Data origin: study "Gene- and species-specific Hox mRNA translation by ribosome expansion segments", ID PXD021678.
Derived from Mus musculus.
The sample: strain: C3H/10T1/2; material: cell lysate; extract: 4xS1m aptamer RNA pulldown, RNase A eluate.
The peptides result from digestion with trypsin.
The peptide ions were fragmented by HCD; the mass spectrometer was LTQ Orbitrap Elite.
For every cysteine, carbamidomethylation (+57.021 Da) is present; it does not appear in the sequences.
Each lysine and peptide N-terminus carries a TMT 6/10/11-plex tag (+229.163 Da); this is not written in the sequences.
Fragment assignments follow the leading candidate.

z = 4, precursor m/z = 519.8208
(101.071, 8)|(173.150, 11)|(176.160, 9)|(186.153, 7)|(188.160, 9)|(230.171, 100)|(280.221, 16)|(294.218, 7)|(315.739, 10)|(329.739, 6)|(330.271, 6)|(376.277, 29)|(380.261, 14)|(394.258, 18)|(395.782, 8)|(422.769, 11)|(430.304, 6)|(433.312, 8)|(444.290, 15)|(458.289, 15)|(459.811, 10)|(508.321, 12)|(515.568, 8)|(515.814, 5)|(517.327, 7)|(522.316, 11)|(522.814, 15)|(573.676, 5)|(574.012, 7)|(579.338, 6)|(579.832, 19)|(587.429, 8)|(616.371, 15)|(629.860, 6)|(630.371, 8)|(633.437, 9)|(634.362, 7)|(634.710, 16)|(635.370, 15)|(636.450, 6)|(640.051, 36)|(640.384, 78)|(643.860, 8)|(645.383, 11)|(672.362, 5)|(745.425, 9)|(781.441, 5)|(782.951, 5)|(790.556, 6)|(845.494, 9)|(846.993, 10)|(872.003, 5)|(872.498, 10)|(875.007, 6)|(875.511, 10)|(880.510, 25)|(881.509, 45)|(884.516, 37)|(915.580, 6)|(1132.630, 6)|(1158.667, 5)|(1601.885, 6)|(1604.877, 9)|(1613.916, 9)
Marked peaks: y1 +K 376.28; y3 +GK 790.56; y3 2+ 395.78; y4 2+ +Q 459.81; y10 2+ 745.43; b1 +K 587.43; b1 2+ 294.22; b6 2+ 522.81; b7 2+ +N 579.83; b8 2+ +Q 643.86; y5-NH3 2+ 508.32; precursor-NH3 4+ 515.57; Imm-Q 101.07; intact tag 230.17; precursor-NH3 4+ isotope 515.81
Possible sequences:
#1 KSEGSPNQGKK (99%)
Modifications: only the fixed ones | Calculated mass: 2075.2510 Da | Mass error: +1.5 ppm | Backbone bonds with an ion: 5 of 10 | Species: Mus musculus | Measured neutral mass: 2075.254 Da